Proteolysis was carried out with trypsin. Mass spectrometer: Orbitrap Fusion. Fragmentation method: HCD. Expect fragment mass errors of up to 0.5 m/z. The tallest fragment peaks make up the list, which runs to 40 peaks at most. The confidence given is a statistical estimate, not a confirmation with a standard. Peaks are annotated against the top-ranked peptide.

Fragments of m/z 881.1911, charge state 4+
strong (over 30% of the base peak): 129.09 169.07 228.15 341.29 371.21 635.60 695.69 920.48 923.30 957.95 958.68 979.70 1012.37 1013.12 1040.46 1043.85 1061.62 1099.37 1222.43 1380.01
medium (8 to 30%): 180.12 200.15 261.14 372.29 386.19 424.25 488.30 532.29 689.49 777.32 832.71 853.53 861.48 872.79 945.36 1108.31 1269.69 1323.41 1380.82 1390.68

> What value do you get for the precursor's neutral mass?
From (m/z − 1.00728) × 4 we get 3520.735 Da.

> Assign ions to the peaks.
mz,ion
532.29,y_4
945.36,y_7 +FHE
1269.69,y_10 +PVK
635.60,y_10++
872.79,y_14++
923.30,y_15++ +T
979.70,y_16++ +I
1043.85,y_17++ +K
1108.31,y_18++ +E
1222.43,y_20++ +DL
1380.01,y_23++ +DSI
920.48,y_23+++
957.95,y_24+++ +I
1012.37,y_25+++ +Y
228.15,b_2 +LN
341.29,b_3 +L
488.30,b_4 +M(+15.99)
129.09,y_1-H2O
861.48,b_7-H2O
200.15,a_2
1061.62,y_26+++ or b_9-H2O

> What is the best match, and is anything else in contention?
LNLM(+15.99)YIDSIDLEKITETEDPVKFHEAWQK
Match confidence: 99%
Also possible: nothing close

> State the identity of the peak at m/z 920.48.
Peak at m/z 920.48, assigned y_23+++: the last 23 residues (DSIDLEKITETEDPVKFHEAWQK), charge 3+.